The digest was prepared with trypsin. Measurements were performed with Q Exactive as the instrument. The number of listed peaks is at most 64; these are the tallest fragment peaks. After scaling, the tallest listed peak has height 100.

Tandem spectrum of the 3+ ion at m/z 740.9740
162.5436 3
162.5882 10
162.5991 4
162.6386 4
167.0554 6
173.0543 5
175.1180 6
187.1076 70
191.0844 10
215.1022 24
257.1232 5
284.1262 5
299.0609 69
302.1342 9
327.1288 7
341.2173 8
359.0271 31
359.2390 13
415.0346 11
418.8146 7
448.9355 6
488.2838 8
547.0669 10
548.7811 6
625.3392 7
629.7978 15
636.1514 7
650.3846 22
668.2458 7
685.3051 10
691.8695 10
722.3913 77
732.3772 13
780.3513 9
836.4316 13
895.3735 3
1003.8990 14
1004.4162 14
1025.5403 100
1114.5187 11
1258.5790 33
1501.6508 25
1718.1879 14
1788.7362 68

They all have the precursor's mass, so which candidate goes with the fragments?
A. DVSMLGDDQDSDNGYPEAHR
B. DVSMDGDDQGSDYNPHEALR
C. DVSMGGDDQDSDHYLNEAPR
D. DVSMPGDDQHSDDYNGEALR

DVSMDGDDQGSDYNPHEALR, option B. How many b and y ions match? 5 for A, 14 for B, 7 for C and 7 for D.

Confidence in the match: 99%
Ions assigned: int(DG) = 173.0543, y1 = 175.1180, a2 = 187.1076, b2 = 215.1022, b3-H2O = 284.1262, b3 = 302.1342, y3 = 359.2390, y4 = 488.2838, y5 = 625.3392, y11++ = 629.7978, y12-NH3++ = 685.3051, y6 = 722.3913, y7 = 836.4316, y18++ = 1003.8990, y9 = 1114.5187, y11 = 1258.5790, y13 = 1501.6508, y16 = 1788.7362